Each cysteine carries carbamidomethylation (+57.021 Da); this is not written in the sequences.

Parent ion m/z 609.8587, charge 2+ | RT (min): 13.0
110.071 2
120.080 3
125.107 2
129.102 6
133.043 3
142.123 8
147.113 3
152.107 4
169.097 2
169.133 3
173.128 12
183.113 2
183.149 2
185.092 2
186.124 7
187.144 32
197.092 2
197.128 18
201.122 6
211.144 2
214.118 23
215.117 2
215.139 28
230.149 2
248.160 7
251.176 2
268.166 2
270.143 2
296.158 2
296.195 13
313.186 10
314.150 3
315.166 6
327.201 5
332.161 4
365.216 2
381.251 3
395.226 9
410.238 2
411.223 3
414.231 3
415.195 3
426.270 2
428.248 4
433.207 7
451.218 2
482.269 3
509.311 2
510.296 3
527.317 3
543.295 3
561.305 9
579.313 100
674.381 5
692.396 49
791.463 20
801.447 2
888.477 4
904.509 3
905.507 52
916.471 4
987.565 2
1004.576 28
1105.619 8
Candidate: LTVNVLPSFTK 99%
Modified residues: none | Elemental formula: C57H95N13O16 | Monoisotopic mass: 1217.7020 Da | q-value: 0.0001 | Order not shown by the fragments: P7-S8
Peak annotations: immonium F 120.080; y1-H2O 129.102; y1 147.113; int(TV-CO) 173.128; int(TV-H2O) 183.113; int(LP-CO) 183.149; int(PS) 185.092; int(VN-CO) 186.124; a2 187.144; b2-H2O 197.128; int(TV) 201.122; int(LP) 211.144; int(VN) 214.118; b2 215.139; y2-H2O 230.149; y2 248.160; b3-H2O 296.195; int(VNV) 313.186; int(PSF-H2O) 314.150; int(TVN) 315.166; int(NVL) 327.201; int(PSF) 332.161; y3 395.226; b4-H2O 410.238; b4-NH3 411.223; int(TVNV) 414.231; int(VNVL) 426.270; b4 428.248; int(PSFT) 433.207; b5-H2O 509.311; b5-NH3 510.296; b5 527.317; y5-H2O 561.305; y5 579.313; y6-H2O 674.381; y6 692.396; y7 791.463; y8-NH3 888.477; y8 905.507; y9 1004.576; y10 1105.619

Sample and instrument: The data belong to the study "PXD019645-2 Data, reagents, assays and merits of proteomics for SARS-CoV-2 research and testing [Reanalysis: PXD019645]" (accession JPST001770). Cell line proteomes, deep-scale with peptide fractionation; LC-MS/MS on an Orbitrap Fusion Lumos; reanalysed with MaxQuant. For digestion, trypsin was used. The instrument in this experiment was Orbitrap Fusion Lumos.